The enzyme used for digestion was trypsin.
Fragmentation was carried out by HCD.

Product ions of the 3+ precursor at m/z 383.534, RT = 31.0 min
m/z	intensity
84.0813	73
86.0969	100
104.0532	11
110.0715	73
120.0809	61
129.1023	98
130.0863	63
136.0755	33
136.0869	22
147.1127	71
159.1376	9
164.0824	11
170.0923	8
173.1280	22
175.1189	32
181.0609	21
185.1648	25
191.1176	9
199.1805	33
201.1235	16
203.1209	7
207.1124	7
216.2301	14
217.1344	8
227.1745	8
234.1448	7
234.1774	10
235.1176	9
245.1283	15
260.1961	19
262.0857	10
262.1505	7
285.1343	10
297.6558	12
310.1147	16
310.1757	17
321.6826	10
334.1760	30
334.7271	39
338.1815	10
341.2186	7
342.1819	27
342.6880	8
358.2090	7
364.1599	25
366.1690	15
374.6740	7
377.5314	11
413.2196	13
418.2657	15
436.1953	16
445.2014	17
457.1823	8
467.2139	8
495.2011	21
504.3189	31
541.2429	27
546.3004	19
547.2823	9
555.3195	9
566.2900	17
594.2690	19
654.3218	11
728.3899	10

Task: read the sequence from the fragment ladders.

The 3+ precursor ion, m/z 383.534, has neutral mass 1147.580 Da.

y ions read from the C-terminal end; the starting point is water plus a proton (19.018):
y1 147.1127: +128.0949 = K
y2 260.1961: +113.0834 = L/I
y4 418.2657: +158.0696 = possibly A + S, or G + T (order not shown)
y5 555.3195: +137.0538 = H
Beyond the last y ion, up to the whole peptide (MH+): 593.27 = residues not identified by this step

b series, read from the N-terminus, starting from a proton (1.007):
b1 164.0824: +163.0751 = perhaps Y
b2 235.1176: +71.0352 = A
b3 364.1599: +129.0423 = E
b4 495.2011: +131.0412 = M
b5 594.2690: +99.0679 = V

Reading, N- to C-terminus: (163.0751 Da)AEMVH(158.0696 Da)LK (unresolved stretches are given as masses). L stands for leucine or isoleucine, which have the same mass.

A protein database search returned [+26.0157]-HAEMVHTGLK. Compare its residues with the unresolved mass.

[+26.0157]-H weighs 163.075, for the gap of 163.0751.
TG weighs 158.069, for the gap of 158.0696.
Whole peptide: calculated 1147.581 Da, measured 1147.580.

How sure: fairly high
What each peak is:
84.0813,K-NH3 immonium
86.0969,L/I immonium
104.0532,M immonium
110.0715,H immonium
129.1023,y1-H2O
130.0863,y1-NH3
136.0869,a1
147.1127,y1
164.0824,b1
201.1235,y4-NH3^2+
235.1176,b2
260.1961,y2
338.1815,internal VHT
364.1599,b3
366.1690,b6^2+
377.5314,precursor-H2O^3+
418.2657,y4
436.1953,b8-H2O^2+
445.2014,b8^2+
495.2011,b4
555.3195,y5
594.2690,b5